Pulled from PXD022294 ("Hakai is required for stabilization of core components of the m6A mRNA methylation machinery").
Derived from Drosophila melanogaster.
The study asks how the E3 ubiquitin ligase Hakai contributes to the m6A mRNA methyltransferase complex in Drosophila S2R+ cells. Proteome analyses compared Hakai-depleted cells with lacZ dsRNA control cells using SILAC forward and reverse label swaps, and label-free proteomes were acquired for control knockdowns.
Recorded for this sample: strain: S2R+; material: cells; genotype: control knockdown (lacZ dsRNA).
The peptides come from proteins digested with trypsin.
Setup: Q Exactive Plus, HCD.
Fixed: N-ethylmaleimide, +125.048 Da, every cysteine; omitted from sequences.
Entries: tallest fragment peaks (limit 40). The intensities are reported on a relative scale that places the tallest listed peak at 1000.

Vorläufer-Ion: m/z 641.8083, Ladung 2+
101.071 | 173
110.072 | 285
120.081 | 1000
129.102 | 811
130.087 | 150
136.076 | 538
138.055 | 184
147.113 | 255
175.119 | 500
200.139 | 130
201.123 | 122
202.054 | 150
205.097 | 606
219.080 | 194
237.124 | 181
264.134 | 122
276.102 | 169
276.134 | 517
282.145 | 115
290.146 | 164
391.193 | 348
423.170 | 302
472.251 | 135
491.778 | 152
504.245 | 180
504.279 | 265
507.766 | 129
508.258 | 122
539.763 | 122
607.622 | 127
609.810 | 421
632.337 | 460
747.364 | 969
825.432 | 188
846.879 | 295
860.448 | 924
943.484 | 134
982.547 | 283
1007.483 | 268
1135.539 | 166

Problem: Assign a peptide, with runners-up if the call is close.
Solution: FGAM(+15.99)LDQLTDR (secure, 99%)

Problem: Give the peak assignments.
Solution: [(120.081, "imm. F"), (747.364, "y(6)"), (860.448, "y(7)"), (205.097, "b(2)"), (276.134, "b(3)"), (175.119, "y(1)"), (632.337, "y(5)"), (609.810, "prec-CH4SO 2+"), (391.193, "y(3)"), (423.170, "b(4)"), (1007.483, "y(8)"), (504.279, "y(4)"), (219.080, "int(AM(+15.99))"), (504.245, "y(8) 2+"), (101.071, "imm. Q"), (276.102, "int(GAM(+15.99))"), (1135.539, "y(10)"), (290.146, "y(2)"), (943.484, "y(8)-CH4SO"), (507.766, "y(9)-CH4SO 2+"), (539.763, "y(9) 2+")]

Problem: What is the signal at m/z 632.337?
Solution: The m/z 632.337 peak is y(5), meaning the last 5 residues (QLTDR), charge 1+.